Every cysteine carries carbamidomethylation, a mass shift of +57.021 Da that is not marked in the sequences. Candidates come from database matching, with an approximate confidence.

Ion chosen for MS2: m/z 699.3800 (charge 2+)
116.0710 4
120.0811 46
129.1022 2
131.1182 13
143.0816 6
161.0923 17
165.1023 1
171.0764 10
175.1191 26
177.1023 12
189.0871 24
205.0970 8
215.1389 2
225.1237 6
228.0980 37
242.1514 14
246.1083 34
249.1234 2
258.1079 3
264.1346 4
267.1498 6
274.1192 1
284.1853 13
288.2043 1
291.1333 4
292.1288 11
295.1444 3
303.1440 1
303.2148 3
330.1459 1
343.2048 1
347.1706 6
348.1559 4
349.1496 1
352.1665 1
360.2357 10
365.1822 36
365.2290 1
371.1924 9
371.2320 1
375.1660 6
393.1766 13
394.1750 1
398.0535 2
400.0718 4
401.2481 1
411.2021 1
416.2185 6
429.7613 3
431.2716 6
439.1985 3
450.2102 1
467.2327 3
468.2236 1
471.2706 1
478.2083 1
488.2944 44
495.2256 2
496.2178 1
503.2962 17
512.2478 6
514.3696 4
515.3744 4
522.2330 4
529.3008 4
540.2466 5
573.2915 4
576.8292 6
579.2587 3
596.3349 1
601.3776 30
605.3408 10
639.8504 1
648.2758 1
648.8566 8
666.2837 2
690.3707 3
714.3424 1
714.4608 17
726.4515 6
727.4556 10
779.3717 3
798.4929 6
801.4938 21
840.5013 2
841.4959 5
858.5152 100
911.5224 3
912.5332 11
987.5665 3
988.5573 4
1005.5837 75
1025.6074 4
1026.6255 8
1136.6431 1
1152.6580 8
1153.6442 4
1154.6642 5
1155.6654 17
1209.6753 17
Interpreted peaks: imm(F) = 120.0811, a2 = 161.0923, b2-H2O = 171.0764, y1 = 175.1191, GF-CO internal = 177.1023, b2 = 189.0871, GF internal = 205.0970, b3-H2O = 228.0980, LGA internal = 242.1514, b3 = 246.1083, FF-CO internal = 267.1498, SGF-H2O internal = 274.1192, SGF internal = 292.1288, FF internal = 295.1444, y2 = 303.2148, y3-NH3 = 343.2048, GFF internal = 352.1665, y3 = 360.2357, a4 = 365.1822, GSLL internal = 371.2320, b4-H2O = 375.1660, b4 = 393.1766, y8++ = 401.2481, y9++ = 429.7613, y4 = 431.2716, SGFF internal = 439.1985, y5-NH3 = 471.2706, y5 = 488.2944, y10++ = 503.2962, a5 = 512.2478, b5-H2O = 522.2330, b5 = 540.2466, y11++ = 576.8292, b6-H2O = 579.2587, y12-H2O++ = 596.3349, y6 = 601.3776, y12++ = 605.3408, y13-H2O++ = 639.8504, y13++ = 648.8566, b7-H2O = 666.2837, p-H2O++ = 690.3707, y7 = 714.4608, b8-H2O = 779.3717, y8 = 801.4938, y9-H2O = 840.5013, y9-NH3 = 841.4959, y9 = 858.5152, y10-H2O = 987.5665, y10-NH3 = 988.5573, y10 = 1005.5837, y11 = 1152.6580, y12 = 1209.6753
Matches:
  TSGFFGSLLGAGKR	secure
Molecular formula: C63H100N18O18; Monoisotopic mass: 1396.7463 Da; Precursor error: -0.6 ppm; Matched intensity: 78%; Taxon: Myxococcus xanthus; Observed mass: 1396.745 Da; Residues whose order the peaks leave open: none

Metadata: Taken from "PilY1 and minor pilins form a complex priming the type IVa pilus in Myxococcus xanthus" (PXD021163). Organism(s): Myxococcus xanthus DK 1622. Conditions of this sample: strain: DK1622 derivative. Proteins were cut into peptides with trypsin. Analysis was carried out on Q Exactive.